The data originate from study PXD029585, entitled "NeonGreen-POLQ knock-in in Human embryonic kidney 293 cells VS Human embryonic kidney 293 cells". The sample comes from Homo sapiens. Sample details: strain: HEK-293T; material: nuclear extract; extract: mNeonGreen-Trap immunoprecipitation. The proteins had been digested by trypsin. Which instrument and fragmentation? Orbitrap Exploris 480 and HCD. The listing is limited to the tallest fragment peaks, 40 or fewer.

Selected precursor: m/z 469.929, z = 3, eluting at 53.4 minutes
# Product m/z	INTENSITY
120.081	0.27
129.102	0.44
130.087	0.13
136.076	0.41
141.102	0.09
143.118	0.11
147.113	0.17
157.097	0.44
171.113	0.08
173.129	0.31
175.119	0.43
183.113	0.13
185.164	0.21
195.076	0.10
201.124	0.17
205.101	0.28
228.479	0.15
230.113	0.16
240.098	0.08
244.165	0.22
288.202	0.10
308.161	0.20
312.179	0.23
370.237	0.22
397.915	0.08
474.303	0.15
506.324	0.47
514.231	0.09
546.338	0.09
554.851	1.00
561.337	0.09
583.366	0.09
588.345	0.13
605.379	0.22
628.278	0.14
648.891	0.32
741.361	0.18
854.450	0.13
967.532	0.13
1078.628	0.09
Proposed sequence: TMPPYYLGPLKK
How sure: probable
Mods: none
Share of listed intensity explained: 19%
Bonds covered: 3 of 11
Protein: Integrator complex subunit 6 (INTS6, Q9UL03)
Protein's organism: Homo sapiens
Observed mass: 1406.765 Da
Stretches of unproven order: T1-M2, P4-K11
Peaks accounted for: [(147.113, "y1+ +K"), (1078.628, "y9+"), (588.345, "y10++ +P"), (129.102, "y1-H2O+"), (130.087, "y1-NH3+"), (205.101, "a2+"), (136.076, "Imm-Y")]
Looks chimeric with: VLTQLLLNSDHR (3+), giving y1+ 175.119, y2+ 312.179, y5+ 628.278, y6+ 741.361, y7+ 854.450, y8+ 967.532